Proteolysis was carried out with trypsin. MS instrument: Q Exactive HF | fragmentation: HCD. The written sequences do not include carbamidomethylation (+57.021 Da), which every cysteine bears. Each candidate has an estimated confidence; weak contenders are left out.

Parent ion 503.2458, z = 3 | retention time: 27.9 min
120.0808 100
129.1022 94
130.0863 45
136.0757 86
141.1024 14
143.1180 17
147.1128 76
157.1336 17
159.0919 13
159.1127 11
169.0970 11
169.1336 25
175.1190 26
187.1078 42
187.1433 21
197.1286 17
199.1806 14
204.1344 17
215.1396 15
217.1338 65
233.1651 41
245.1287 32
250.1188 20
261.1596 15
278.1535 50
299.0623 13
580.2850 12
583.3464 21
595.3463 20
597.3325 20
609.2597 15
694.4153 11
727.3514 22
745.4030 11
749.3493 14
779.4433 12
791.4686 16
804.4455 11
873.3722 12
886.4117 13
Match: PFITYHNELDMK 85%
Monoisotopic mass: 1506.7177 Da
Error: -1.4 ppm
Order taken from the database: P1-F2, I3-Y5, N7-D10
Ions assigned:
147.1128 y1
278.1535 y2
749.3493 y6
886.4117 y7
245.1287 b2
129.1022 y1-H2O
130.0863 y1-NH3
217.1338 a2
187.1433 internal-IT-CO
197.1286 internal-IT-H2O
215.1396 internal-IT
233.1651 internal-FI-CO
261.1596 internal-FI
120.0808 imm. F
136.0757 imm. Y